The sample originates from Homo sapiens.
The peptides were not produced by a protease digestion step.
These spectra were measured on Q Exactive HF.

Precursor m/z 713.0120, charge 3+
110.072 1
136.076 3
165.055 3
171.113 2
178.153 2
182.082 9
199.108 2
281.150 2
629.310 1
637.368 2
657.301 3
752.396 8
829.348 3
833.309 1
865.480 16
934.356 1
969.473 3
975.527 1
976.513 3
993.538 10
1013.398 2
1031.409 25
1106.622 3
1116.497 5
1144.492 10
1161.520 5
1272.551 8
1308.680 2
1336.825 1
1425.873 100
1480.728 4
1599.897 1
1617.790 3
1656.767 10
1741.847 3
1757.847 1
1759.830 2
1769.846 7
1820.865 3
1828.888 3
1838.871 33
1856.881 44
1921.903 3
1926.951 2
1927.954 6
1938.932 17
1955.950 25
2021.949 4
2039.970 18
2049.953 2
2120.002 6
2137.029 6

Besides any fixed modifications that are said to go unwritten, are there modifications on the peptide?
No reportable modification.

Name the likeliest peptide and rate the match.
PTGTYHGDSDLQLDRISVY [0.99]

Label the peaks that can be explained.
- y1, 182.082
- y2, 281.150
- y5, 637.368
- y6, 752.396
- y7, 865.480
- y8, 993.538
- y9, 1106.622
- y11, 1308.680
- y13, 1480.728
- y14, 1617.790
- y17, 1938.932
- y18, 2039.970
- b2, 199.108
- b6, 657.301
- b8, 829.348
- b10, 1031.409
- b11, 1144.492
- b12, 1272.551
- b15, 1656.767
- b16, 1769.846
- b17, 1856.881
- b18, 1955.950
- y8-H2O, 975.527
- y8-NH3, 976.513
- y17-NH3, 1921.903
- y18-H2O, 2021.949
- b10-H2O, 1013.398
- b17-H2O, 1838.871
- b18-H2O(2+), 969.473
- a2, 171.113
- a6, 629.310
- a11, 1116.497
- a16, 1741.847
- a17, 1828.888
- a18, 1927.954
- precursor, 2137.029
- immonium H, 110.072
- immonium Y, 136.076